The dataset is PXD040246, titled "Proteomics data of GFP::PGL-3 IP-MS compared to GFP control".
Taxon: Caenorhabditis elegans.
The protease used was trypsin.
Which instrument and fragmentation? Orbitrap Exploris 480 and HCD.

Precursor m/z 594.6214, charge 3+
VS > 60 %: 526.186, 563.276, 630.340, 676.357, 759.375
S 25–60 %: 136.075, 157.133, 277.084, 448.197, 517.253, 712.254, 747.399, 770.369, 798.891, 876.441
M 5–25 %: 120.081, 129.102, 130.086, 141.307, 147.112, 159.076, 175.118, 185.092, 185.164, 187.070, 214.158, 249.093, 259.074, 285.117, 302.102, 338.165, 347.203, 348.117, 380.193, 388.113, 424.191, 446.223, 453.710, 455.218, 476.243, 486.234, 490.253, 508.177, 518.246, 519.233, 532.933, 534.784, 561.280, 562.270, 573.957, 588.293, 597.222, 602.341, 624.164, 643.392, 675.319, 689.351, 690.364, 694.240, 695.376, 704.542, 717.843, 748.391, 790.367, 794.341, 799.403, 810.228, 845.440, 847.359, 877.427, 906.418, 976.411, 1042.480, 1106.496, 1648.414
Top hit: RAM(ox)AALEM(ox)EALSETAR [0.99]
Modified residues: oxidation on M3 and oxidation on M8
Elemental formula: C71H124N22O27S2
Monoisotopic mass: 1780.8448 Da
Precursor mass error: -1.3 ppm
Cleavages seen: 11 of 15
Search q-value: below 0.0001
Protein match: SEC7 domain-containing protein (agef-1, G5EFH7)
Location: 725-740
Species: Caenorhabditis elegans
Precursor neutral mass: 1780.842 Da
Fragment matches: y1 175.118, y3 347.203, y4 476.243, y5 563.276, y6 676.357, y7 747.399, y8 876.441, b4 446.223, b5 517.253, b6 630.340, b7 759.375, b7(2+) 380.193, b8 906.418, b8(2+) 453.710, b10 1106.496, b7-64 695.376, a6 602.341